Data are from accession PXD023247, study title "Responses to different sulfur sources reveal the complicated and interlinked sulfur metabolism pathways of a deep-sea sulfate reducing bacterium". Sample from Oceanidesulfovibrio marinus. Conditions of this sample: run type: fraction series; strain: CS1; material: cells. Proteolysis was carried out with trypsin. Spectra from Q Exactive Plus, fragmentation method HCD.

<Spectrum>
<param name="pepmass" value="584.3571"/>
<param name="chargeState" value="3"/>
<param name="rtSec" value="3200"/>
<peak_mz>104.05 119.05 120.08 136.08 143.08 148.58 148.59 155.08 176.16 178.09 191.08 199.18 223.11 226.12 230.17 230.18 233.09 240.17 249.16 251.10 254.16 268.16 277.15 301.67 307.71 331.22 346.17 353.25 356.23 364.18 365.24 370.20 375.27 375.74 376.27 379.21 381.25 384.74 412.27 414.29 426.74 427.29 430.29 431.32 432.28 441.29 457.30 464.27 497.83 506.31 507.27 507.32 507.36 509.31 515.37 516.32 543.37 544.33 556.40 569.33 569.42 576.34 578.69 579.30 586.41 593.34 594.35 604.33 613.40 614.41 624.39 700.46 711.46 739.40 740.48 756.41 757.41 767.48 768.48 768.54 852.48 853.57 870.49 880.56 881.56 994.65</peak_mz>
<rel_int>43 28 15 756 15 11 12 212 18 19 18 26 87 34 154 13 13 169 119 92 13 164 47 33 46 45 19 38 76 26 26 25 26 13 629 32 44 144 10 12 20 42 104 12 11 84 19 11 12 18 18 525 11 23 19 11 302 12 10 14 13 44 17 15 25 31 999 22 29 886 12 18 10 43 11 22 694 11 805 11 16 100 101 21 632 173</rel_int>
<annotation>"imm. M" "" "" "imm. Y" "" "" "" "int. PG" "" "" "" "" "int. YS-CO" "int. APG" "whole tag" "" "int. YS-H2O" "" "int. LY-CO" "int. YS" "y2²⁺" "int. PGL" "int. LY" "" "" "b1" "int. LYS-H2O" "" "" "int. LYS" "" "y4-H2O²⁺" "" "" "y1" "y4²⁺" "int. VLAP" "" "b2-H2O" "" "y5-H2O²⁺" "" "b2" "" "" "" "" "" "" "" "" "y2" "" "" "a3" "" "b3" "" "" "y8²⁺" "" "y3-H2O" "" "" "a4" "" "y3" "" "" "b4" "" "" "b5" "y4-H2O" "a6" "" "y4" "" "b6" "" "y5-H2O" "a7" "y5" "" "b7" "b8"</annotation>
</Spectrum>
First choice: [TMT6plex]-TVLAPGLLYSMK[TMT6plex]
Estimated probability: 99%
PTMs: a TMT 6/10/11-plex tag on the N-terminus and a TMT 6/10/11-plex tag on K12
Calculated mass: 1750.0469 Da
Mass error: +1.5 ppm
Bond coverage: 11 of 11
Organism: Oceanidesulfovibrio marinus